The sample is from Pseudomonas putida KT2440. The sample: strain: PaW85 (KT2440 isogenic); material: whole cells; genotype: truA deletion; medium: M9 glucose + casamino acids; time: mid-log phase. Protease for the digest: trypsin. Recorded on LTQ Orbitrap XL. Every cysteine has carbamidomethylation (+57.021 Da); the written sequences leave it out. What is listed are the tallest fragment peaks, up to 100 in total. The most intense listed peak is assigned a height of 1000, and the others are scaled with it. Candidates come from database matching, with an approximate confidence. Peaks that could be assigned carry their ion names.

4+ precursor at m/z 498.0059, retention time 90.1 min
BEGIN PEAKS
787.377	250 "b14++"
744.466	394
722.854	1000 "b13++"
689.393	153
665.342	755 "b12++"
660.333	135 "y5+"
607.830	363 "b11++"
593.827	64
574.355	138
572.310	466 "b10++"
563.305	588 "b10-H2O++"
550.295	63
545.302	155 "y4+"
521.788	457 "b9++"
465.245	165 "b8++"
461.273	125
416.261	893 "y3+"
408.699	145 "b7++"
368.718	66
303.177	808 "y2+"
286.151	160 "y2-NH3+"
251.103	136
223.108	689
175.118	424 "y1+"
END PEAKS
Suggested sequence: SGTRREELLTADDELQR
Confidence: 99%
PTMs: none
Precursor mass error: +1.1 ppm
Matched intensity: 79%
Source protein: Transcription termination factor Rho (rho, Q88CG7)
Residues: 363-379
Measured neutral mass: 1987.994 Da
Order not fixed by the main ion series: S1-E7